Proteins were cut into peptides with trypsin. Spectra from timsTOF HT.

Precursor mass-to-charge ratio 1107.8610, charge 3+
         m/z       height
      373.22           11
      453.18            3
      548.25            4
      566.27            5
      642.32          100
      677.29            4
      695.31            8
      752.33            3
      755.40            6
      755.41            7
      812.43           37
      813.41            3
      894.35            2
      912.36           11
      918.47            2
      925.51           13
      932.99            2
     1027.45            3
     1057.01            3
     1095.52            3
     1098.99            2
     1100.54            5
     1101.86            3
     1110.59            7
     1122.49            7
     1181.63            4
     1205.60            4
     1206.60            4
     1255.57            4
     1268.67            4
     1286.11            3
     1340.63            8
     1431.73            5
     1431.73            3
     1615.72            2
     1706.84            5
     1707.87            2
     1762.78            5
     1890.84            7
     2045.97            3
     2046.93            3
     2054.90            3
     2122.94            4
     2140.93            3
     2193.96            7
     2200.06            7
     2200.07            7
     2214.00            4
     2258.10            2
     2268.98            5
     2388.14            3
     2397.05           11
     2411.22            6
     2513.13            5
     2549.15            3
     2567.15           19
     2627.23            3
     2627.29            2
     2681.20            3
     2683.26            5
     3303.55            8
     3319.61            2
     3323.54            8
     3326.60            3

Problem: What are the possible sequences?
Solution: GYMTIEGC[Carbamidomethyl]PISSYGVFQYSAGQLGLPGDPTR (99%)

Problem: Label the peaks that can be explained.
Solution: 373.22 (y3); 642.32 (y6); 755.40 (y7); 812.43 (y8); 925.51 (y9); 1110.59 (y11); 1181.63 (y12); 1268.67 (y13); 1431.73 (y14); 1706.84 (y16); 1057.01 (y20++); 2200.06 (y21); 1100.54 (y21++); 1205.60 (y23++); 2627.23 (y25); 453.18 (b4); 566.27 (b5); 695.31 (b6); 752.33 (b7); 912.36 (b8); 1122.49 (b10); 1615.72 (b15); 1762.78 (b16); 1890.84 (b17); 2140.93 (b19); 2268.98 (b21); 2397.05 (b22); 2567.15 (b24); 548.25 (b5-H2O); 677.29 (b6-H2O); 894.35 (b8-H2O); 2122.94 (b19-H2O); 2193.96 (b20-H2O); 2549.15 (b24-H2O); 1101.86 (precursor-H2O+++)

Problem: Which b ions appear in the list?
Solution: b4, b5, b6, b7, b8, b10, b15, b16, b17, b19, b21, b22 and b24.